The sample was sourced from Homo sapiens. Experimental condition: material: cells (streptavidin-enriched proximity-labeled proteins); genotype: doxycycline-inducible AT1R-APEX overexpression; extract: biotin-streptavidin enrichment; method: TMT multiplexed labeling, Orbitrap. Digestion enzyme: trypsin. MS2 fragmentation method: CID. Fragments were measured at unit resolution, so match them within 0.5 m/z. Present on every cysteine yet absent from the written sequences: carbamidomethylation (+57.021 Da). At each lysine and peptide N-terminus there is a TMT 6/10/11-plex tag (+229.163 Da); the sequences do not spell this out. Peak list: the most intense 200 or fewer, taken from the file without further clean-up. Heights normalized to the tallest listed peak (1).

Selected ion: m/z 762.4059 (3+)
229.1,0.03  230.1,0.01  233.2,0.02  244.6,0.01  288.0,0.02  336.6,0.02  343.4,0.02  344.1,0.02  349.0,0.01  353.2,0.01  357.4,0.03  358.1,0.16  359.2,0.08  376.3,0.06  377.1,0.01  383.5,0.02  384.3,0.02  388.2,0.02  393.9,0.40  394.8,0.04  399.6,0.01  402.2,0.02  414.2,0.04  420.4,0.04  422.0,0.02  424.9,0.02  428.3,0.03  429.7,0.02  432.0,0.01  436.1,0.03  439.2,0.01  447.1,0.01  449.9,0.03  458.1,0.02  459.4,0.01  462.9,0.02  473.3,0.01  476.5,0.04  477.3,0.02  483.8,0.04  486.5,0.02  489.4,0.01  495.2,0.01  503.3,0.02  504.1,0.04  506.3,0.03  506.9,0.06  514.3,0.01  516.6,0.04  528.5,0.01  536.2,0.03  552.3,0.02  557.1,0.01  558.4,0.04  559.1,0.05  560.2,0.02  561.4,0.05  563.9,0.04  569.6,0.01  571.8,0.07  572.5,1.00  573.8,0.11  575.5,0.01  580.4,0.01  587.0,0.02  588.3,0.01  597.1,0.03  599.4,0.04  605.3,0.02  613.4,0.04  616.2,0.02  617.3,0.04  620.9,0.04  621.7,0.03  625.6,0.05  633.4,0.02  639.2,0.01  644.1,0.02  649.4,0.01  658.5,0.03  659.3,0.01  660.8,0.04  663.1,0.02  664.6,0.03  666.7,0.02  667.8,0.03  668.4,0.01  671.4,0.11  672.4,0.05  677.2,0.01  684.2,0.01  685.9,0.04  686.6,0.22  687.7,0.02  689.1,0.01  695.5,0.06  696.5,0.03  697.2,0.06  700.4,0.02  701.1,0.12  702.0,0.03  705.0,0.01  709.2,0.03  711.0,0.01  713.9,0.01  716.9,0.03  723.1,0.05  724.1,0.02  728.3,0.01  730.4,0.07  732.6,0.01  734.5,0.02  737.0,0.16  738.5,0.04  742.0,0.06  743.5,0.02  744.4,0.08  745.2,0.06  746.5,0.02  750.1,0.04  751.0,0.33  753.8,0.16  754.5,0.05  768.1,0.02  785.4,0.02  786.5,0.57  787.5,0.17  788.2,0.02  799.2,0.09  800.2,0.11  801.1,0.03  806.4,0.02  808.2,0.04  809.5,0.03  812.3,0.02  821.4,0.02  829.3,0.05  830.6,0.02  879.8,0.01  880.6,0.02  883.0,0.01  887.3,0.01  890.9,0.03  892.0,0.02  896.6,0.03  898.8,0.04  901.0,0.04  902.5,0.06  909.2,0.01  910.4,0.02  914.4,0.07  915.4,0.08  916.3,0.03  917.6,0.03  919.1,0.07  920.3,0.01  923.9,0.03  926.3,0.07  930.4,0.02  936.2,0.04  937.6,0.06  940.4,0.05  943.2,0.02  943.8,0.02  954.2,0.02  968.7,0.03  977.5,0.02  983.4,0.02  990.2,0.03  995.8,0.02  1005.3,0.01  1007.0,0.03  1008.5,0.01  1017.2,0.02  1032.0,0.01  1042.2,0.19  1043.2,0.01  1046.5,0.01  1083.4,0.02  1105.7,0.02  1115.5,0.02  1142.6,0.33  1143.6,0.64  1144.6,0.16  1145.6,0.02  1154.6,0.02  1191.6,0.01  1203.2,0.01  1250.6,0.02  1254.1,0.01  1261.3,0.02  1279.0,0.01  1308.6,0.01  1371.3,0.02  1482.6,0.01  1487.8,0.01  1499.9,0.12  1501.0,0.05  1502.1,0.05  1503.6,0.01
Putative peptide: QTVIQDPMPMEPQGQK
Match confidence: confident, 99%
PTMs: only the fixed ones | Monoisotopic mass: 2284.1961 Da | Precursor error: -0.1 ppm | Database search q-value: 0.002 | Organism: Homo sapiens | Neutral mass: 2284.196 Da | Residues the ladder does not order: T2-V3, Q5-D6, P7-M8, P9-M10, P12-Q13, G14-Q15
Identified fragments: 358.1 -> b1, 376.3 -> y1, 377.1 -> y1 13C, 393.9 -> y5^2+, 558.4 -> b3, 561.4 -> y3, 572.5 -> y8^2+, 671.4 -> b4, 686.6 -> y10^2+, 786.5 -> y5, 787.5 -> y5 13C, 915.4 -> y6, 916.3 -> y6 13C, 1142.6 -> b8, 1143.6 -> y8, 1144.6 -> y8 13C, 1499.9 -> b11, 1501.0 -> b11 13C